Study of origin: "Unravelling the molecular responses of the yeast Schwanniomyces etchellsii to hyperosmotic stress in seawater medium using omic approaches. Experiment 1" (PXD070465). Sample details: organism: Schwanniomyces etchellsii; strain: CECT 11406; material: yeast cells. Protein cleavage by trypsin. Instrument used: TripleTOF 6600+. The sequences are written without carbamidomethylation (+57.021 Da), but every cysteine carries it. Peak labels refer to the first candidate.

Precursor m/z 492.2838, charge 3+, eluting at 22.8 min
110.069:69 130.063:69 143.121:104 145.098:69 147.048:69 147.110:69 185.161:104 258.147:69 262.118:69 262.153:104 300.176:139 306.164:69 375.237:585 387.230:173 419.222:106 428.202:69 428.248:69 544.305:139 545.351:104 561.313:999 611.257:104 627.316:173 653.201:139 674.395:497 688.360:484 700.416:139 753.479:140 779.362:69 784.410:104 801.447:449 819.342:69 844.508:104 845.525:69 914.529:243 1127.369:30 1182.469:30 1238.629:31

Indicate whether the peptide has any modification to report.
The answer is no.

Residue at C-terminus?
Arginine, R.

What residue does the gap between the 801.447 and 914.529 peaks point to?
The residue mass of leucine or isoleucine (L/I) is 113.084, which matches the gap of 113.082.

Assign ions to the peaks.
ion	m/z
y2	262.153
y3	375.237
y4	561.313
y5	674.395
y7	844.508
b7	688.360
b8	801.447
b9	914.529
b8-NH3	784.410

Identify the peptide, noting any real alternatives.
* TKTATQGLLWLSR (99%)

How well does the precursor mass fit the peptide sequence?
Compared with the calculated m/z (492.2841), the error amounts to -0.5 ppm.